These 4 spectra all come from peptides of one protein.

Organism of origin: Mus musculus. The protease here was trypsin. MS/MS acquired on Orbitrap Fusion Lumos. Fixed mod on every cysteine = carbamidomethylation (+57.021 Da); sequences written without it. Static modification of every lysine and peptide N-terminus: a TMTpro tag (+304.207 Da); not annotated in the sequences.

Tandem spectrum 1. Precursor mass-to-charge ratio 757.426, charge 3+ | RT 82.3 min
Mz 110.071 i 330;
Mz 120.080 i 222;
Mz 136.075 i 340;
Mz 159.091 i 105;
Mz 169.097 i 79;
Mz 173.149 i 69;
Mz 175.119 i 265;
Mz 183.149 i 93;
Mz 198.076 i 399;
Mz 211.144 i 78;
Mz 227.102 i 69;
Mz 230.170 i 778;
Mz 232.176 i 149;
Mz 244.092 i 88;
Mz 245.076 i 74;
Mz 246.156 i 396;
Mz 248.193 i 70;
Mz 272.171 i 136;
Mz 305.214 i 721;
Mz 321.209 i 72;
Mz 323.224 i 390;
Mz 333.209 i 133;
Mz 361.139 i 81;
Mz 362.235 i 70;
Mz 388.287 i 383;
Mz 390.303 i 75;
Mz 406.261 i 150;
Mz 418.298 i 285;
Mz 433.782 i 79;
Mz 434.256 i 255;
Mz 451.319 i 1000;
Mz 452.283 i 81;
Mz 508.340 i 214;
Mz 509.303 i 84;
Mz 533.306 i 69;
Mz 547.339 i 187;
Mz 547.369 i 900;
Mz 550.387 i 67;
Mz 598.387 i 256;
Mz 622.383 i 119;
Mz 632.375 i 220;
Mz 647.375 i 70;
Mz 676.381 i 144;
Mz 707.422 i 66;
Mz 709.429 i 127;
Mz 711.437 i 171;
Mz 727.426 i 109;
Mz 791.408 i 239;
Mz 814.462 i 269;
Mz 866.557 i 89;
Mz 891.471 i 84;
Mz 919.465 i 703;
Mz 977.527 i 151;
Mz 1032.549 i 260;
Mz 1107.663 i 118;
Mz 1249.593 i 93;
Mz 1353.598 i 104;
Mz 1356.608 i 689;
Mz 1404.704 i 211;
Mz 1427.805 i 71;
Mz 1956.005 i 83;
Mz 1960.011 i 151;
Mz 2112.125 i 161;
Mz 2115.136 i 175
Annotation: 451.32 is y1 +K, 598.39 is y2 +F, 727.43 is y3 +E, 814.46 is y4 +S, 977.53 is y5 +Y, 1404.70 is y9, 434.26 is b1 +E, 866.56 is b2 +K, 433.78 is b2(2+), 1107.66 is b5 +PGS, 647.38 is b6(2+) +W, 406.26 is a1, 120.08 is immonium F, 136.08 is immonium Y, 159.09 is immonium W, 305.21 is cleaved tag
Best hit: EKPGSWYSEFK (99%)

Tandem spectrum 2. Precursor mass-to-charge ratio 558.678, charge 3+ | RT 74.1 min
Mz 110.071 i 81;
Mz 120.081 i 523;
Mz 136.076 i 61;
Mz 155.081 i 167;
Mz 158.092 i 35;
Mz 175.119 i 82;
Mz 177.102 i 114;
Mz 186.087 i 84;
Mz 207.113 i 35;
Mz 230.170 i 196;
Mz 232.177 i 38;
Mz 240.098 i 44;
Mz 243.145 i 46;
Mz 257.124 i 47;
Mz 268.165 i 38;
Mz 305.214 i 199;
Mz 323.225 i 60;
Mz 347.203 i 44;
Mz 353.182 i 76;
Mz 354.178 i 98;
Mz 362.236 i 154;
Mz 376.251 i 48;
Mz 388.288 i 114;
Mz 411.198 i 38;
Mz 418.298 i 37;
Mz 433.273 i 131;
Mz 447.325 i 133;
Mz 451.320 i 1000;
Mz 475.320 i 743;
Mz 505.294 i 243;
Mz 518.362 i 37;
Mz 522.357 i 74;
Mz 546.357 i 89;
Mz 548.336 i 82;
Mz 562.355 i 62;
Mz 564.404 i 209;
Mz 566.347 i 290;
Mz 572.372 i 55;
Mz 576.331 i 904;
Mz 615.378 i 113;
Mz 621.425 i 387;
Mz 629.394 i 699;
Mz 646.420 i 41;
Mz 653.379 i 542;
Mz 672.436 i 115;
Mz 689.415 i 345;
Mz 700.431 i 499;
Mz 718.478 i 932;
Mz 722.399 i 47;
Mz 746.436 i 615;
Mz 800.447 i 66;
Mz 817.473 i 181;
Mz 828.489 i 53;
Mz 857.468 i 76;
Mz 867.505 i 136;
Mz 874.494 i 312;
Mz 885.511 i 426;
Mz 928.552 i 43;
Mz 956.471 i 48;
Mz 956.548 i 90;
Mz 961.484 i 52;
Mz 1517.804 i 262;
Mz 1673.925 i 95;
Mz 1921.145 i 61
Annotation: 451.32 is y1 +K, 564.40 is y2 +L, 621.43 is y3 +G, 718.48 is y4 +P, 362.24 is b1 +G, 475.32 is b2 +L, 572.37 is b3 +P, 629.39 is b4 +G, 700.43 is b5 +A, 828.49 is b6 +Q, 885.51 is b7 +G, 956.55 is b8 +A, 867.51 is b7-H2O, 447.33 is a2, 672.44 is a5, 928.55 is a8, 155.08 is internal-PG, 158.09 is internal-QG-CO, 186.09 is internal-QG, 257.12 is internal-GAQ, 268.17 is internal-LPG, 354.18 is internal-PGAQ, 411.20 is internal-PGAQG, 305.21 is cleaved tag
Best hit: GLPGAQGAPGLK (99%)

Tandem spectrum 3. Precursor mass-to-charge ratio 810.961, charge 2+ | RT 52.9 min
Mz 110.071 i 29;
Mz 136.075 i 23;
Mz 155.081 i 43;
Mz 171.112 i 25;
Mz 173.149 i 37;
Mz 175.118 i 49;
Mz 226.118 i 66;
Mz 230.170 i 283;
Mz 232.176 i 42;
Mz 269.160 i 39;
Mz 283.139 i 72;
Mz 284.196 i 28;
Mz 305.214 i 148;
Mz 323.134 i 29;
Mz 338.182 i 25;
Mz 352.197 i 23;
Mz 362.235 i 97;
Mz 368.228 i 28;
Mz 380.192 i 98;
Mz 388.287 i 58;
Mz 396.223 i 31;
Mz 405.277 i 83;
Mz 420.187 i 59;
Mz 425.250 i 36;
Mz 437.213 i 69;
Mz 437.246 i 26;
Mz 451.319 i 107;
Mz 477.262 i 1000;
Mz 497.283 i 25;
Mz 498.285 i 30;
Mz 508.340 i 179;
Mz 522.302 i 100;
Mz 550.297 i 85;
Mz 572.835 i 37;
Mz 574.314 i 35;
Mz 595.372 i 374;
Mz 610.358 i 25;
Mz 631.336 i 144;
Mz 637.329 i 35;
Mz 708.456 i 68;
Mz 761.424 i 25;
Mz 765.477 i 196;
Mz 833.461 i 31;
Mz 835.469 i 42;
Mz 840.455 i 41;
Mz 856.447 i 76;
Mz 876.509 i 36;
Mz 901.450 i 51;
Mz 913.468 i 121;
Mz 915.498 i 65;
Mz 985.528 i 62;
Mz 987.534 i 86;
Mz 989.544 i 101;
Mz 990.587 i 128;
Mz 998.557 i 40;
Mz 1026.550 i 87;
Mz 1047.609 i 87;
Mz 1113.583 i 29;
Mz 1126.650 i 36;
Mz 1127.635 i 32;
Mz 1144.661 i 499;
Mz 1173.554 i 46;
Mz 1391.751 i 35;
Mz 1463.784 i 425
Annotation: 451.32 is y1 +K, 508.34 is y2 +G, 595.37 is y3 +S, 708.46 is y4 +I, 765.48 is y5 +G, 990.59 is y7 +PQ, 1047.61 is y8 +G, 1144.66 is y9 +P, 572.84 is y9(2+), 362.24 is b1 +G, 477.26 is b2 +D, 574.31 is b3 +P, 631.34 is b4 +G, 856.45 is b6 +PQ, 913.47 is b7 +G, 1026.55 is b8 +I, 1113.58 is b9 +S, 876.51 is y6-NH3, 1126.65 is y9-H2O, 1127.64 is y9-NH3, 998.56 is a8, 155.08 is internal-PG, 171.11 is internal-GI, 226.12 is internal-PQ, 283.14 is internal-GPQ, 380.19 is internal-PGPQ, 396.22 is internal-PQGI, 437.21 is internal-PGPQG, 550.30 is internal-PGPQGI, 305.21 is cleaved tag
Best hit: GDPGPQGISGK (99%)

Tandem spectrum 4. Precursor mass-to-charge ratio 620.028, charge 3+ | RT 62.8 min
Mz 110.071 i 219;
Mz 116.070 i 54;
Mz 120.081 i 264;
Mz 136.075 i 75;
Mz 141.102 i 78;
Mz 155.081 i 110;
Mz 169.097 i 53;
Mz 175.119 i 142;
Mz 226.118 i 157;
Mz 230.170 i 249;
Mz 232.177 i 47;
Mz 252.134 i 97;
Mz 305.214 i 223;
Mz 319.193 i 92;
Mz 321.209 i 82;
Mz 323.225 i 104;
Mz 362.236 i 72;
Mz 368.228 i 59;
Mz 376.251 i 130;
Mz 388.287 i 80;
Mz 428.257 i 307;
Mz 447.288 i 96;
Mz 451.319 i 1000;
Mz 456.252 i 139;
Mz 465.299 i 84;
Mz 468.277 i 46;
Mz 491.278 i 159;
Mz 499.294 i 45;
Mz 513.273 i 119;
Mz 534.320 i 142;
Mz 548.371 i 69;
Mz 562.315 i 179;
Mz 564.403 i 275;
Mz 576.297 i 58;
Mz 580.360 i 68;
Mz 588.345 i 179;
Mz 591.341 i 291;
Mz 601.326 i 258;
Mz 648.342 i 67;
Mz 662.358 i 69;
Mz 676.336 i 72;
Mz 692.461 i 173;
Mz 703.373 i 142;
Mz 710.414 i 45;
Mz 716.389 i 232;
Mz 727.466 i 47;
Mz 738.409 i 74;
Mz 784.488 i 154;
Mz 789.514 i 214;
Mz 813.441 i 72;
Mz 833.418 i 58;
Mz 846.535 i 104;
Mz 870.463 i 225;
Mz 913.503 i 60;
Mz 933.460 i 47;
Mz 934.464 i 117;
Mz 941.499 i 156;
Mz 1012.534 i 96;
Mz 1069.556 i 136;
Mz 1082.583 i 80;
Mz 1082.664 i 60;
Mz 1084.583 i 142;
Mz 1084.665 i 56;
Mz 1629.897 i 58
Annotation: 451.32 is y1 +K, 564.40 is y2 +I, 692.46 is y4 +AG, 789.51 is y5 +P, 846.54 is y6 +G, 362.24 is b1 +G, 491.28 is b2 +E, 562.32 is b3 +A, 716.39 is b5 +GP, 813.44 is b6 +P, 870.46 is b7 +G, 941.50 is b8 +A, 1012.53 is b9 +A, 1069.56 is b10 +G, 601.33 is b4-H2O, 534.32 is a3, 913.50 is a8, 141.10 is internal-PA-CO, 155.08 is internal-GP, 169.10 is internal-PA, 226.12 is internal-AGP, 252.13 is internal-GPP, 305.21 is cleaved tag
Best hit: GEAGPPGAAGPAGIK (99%)

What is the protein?
Collagen alpha-1(XI) chain (Col11a1, Q61245).